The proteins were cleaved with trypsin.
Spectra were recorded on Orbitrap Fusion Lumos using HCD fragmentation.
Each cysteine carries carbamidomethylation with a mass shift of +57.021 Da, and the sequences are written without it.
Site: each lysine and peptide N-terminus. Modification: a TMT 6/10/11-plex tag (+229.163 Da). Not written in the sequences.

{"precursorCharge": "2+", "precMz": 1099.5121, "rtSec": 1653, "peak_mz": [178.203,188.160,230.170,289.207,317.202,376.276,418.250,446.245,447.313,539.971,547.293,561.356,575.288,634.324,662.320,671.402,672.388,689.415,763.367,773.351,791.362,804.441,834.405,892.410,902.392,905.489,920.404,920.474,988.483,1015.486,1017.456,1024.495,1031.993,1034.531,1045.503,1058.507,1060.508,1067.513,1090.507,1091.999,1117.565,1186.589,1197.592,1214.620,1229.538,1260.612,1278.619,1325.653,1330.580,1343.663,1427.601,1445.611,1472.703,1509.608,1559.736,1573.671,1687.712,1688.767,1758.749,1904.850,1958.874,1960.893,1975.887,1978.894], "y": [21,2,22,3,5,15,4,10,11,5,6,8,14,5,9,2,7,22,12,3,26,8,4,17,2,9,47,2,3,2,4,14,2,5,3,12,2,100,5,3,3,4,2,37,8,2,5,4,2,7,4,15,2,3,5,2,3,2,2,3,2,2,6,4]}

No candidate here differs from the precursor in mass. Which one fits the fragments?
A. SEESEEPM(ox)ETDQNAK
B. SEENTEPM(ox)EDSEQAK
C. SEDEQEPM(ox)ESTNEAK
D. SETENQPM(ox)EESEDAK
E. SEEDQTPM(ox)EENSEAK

A: SEESEEPM(ox)ETDQNAK. Count the b and y ions that match: 16 for A, 5 for B, 4 for C, 6 for D and 5 for E.

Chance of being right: 99%
Annotation: 376.276 (y1), 447.313 (y2), 561.356 (y3), 689.415 (y4), 804.441 (y5), 905.489 (y6), 1034.531 (y7), 1278.619 (y9), 317.202 (b1), 446.245 (b2), 575.288 (b3), 662.320 (b4), 791.362 (b5), 920.404 (b6), 1017.456 (b7), 1509.608 (b11), 671.402 (y4-H2O), 672.388 (y4-NH3), 1117.565 (y8-CH4SO), 1214.620 (y9-CH4SO), 1260.612 (y9-H2O), 1343.663 (y10-CH4SO), 1472.703 (y11-CH4SO), 1559.736 (y12-CH4SO), 773.351 (b5-H2O), 902.392 (b6-H2O), 1229.538 (b9-CH4SO), 1330.580 (b10-CH4SO), 1445.611 (b11-CH4SO), 1573.671 (b12-CH4SO), 1687.712 (b13-CH4SO), 1758.749 (b14-CH4SO), 289.207 (a1), 418.250 (a2), 547.293 (a3), 634.324 (a4), 763.367 (a5), 892.410 (a6), 1067.513 (precursor-CH4SO++), 1090.507 (precursor-H2O++), 230.170 (intact tag)